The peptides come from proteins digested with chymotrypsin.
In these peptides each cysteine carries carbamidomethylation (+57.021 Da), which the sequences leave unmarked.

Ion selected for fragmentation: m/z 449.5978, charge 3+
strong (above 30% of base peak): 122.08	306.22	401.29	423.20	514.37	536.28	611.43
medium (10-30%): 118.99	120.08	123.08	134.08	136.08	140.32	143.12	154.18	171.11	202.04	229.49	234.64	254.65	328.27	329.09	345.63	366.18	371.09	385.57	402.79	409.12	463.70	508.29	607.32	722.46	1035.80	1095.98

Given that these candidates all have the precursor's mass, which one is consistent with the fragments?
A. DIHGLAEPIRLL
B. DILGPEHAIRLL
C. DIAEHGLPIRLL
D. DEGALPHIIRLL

Option A. Number of matched b and y ions: 8 for A, 3 for B, 4 for C and 2 for D.

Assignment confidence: 99%
Fragment matches: 143.12 -> internal-GL-CO; 171.11 -> internal-GL; 306.22 -> y5²⁺; 366.18 -> b3; 401.29 -> y3; 423.20 -> b4; 508.29 -> a5; 514.37 -> y4; 536.28 -> b5; 607.32 -> b6; 611.43 -> y5; 722.46 -> y6-H2O